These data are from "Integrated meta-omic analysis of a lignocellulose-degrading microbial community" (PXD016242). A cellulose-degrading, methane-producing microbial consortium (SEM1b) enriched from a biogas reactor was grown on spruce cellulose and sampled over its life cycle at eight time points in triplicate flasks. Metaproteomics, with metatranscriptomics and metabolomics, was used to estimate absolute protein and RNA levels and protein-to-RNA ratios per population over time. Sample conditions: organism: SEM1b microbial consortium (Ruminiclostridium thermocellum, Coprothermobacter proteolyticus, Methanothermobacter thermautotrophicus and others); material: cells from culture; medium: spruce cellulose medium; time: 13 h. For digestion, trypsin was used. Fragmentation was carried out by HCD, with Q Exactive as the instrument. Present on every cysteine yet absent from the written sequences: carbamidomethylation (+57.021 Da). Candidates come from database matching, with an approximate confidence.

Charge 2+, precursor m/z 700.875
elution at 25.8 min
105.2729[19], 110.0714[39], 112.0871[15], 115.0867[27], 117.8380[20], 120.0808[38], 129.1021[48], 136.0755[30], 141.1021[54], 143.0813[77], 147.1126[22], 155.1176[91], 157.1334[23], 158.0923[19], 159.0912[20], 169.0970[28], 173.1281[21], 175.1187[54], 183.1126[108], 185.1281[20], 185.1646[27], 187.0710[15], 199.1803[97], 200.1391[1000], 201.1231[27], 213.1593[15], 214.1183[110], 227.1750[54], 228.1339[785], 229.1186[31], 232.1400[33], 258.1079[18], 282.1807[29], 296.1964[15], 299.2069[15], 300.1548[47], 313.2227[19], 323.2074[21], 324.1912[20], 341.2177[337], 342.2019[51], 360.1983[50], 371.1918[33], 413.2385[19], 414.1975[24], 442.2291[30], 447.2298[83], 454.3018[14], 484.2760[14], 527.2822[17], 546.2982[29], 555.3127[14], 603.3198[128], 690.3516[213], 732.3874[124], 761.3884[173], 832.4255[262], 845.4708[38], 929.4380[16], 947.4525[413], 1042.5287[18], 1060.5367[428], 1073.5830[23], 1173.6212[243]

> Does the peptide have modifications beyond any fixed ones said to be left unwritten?
None.

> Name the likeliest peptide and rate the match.
NIIIDAASGVSGAGR
Est. probability: 0.90

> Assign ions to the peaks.
immonium R-NH3: 112.0871
internal AA-CO: 115.0867
internal AA: 143.0813
y1-NH3: 158.0923
y1: 175.1187
internal DA: 187.0710
internal II-CO: 199.1803
a2: 200.1391
internal ID-CO: 201.1231
internal II: 227.1750
b2: 228.1339
internal ID: 229.1186
y2: 232.1400
internal DAA: 258.1079
internal IDA: 300.1548
a3: 313.2227
b3-H2O: 323.2074
b3-NH3: 324.1912
b3: 341.2177
internal IID: 342.2019
y4: 360.1983
internal IDAA: 371.1918
internal IIDA: 413.2385
y5: 447.2298
b4: 454.3018
y6: 546.2982
y7: 603.3198
y8: 690.3516
y9: 761.3884
y10: 832.4255
y11-H2O: 929.4380
y11: 947.4525
y12-H2O: 1042.5287
y12: 1060.5367
y13: 1173.6212

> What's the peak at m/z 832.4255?
Assignment for m/z 832.4255: y10, i.e. the last 10 residues (AASGVSGAGR), charge 1+.